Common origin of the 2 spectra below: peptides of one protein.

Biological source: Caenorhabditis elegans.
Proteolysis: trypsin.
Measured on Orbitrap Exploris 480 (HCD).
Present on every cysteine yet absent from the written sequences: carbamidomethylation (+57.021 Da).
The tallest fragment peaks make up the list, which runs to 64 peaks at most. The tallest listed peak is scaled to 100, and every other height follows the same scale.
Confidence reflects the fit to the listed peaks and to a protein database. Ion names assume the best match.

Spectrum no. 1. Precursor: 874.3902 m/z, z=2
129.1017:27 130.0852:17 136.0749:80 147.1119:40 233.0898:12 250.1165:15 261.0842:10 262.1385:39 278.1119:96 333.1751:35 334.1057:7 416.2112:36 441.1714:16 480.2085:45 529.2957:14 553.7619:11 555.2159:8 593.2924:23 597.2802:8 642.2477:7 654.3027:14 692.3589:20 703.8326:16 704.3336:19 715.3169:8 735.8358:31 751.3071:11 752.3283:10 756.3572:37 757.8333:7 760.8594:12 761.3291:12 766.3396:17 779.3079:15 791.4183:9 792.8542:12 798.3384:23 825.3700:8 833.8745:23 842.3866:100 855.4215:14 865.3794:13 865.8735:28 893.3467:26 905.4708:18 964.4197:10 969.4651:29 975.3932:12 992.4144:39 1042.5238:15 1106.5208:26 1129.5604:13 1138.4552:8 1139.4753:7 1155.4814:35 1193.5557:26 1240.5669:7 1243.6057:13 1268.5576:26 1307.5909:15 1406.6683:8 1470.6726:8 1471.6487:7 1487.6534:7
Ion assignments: y(1) (147.1119), y(2) (262.1385), y(3) (333.1751), y(4) (480.2085), y(5) (593.2924), y(6) (756.3572), y(7) (855.4215), y(8) (969.4651), y(9) (1106.5208), y(9)^2 (553.7619), y(10) (1193.5557), y(10)^2 (597.2802), y(11) (1307.5909), y(11)^2 (654.3027), y(12) (1470.6726), y(12)^2 (735.8358), y(13)^2 (792.8542), b(2) (278.1119), b(3) (441.1714), b(4) (555.2159), b(5) (642.2477), b(6) (779.3079), b(7) (893.3467), b(8) (992.4144), b(9) (1155.4814), b(10) (1268.5576), y(1)-H2O (129.1017), y(1)-NH3 (130.0852), y(4)-CH4SO (416.2112), y(5)-CH4SO (529.2957), y(6)-CH4SO (692.3589), y(8)-CH4SO (905.4708), y(9)-CH4SO (1042.5238), y(10)-CH4SO (1129.5604), y(11)-CH4SO (1243.6057), y(12)-CH4SO (1406.6683), y(12)-CH4SO^2 (703.8326), y(13)-CH4SO^2 (760.8594), b(2)-NH3 (261.0842), b(8)-NH3 (975.3932), b(9)-NH3 (1138.4552), a(2) (250.1165), a(6) (751.3071), a(8) (964.4197), a(10) (1240.5669), precursor-CH4SO^2 (842.3866), precursor-H2O^2 (865.3794), precursor-NH3^2 (865.8735), internal M(ox)AD (334.1057), imm(Y) (136.0749), y(12)-CH4SO^2 isotope (704.3336)
First choice: YNYNSHNVYIM(ox)ADK
Match probability: 99%

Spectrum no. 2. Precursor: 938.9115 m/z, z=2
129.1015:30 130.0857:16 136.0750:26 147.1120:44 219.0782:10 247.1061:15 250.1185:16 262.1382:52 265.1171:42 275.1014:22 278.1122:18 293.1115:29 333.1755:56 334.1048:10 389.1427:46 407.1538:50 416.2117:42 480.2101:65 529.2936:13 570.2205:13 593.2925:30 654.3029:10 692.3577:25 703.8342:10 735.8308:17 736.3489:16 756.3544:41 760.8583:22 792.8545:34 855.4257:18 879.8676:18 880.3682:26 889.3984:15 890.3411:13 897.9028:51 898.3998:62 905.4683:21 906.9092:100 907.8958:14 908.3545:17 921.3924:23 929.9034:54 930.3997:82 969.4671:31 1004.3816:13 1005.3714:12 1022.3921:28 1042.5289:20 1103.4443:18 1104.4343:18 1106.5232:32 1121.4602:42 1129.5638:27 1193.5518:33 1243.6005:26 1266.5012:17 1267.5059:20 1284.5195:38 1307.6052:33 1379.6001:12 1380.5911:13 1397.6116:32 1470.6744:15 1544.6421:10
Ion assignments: y(1) (147.1120), y(2) (262.1382), y(3) (333.1755), y(4) (480.2101), y(5) (593.2925), y(6) (756.3544), y(7) (855.4257), y(8) (969.4671), y(9) (1106.5232), y(10) (1193.5518), y(11) (1307.6052), y(11)^2 (654.3029), y(12) (1470.6744), y(12)^2 (735.8308), y(13)^2 (792.8545), b(2) (293.1115), b(3) (407.1538), b(4) (570.2205), b(7) (908.3545), b(8) (1022.3921), b(9) (1121.4602), b(10) (1284.5195), b(11) (1397.6116), b(12) (1544.6421), y(1)-H2O (129.1015), y(1)-NH3 (130.0857), y(4)-CH4SO (416.2117), y(5)-CH4SO (529.2936), y(6)-CH4SO (692.3577), y(8)-CH4SO (905.4683), y(9)-CH4SO (1042.5289), y(10)-CH4SO (1129.5638), y(11)-CH4SO (1243.6005), y(12)-CH4SO^2 (703.8342), y(13)-CH4SO^2 (760.8583), b(2)-H2O (275.1014), b(3)-H2O (389.1427), b(7)-H2O (890.3411), b(8)-H2O (1004.3816), b(8)-NH3 (1005.3714), b(9)-H2O (1103.4443), b(9)-NH3 (1104.4343), b(10)-H2O (1266.5012), b(10)-NH3 (1267.5059), b(11)-H2O (1379.6001), b(11)-NH3 (1380.5911), a(2) (265.1171), precursor-CH4SO^2 (906.9092), precursor-H2O^2 (929.9034), precursor-NH3^2 (930.3997), internal M(ox)A (219.0782), internal YN-CO (250.1185), internal YN (278.1122), internal M(ox)AD (334.1048), imm(Y) (136.0750)
First choice: EYNYNSHNVYIM(ox)ADK
Match probability: 99%

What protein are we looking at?
Green fluorescent protein (GFP, P42212, Aequorea victoria).

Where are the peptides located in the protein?
EYNYNSHNVYIMADK (142-156), YNYNSHNVYIMADK (143-156).

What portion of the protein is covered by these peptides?
15 of its 238 residues (6%).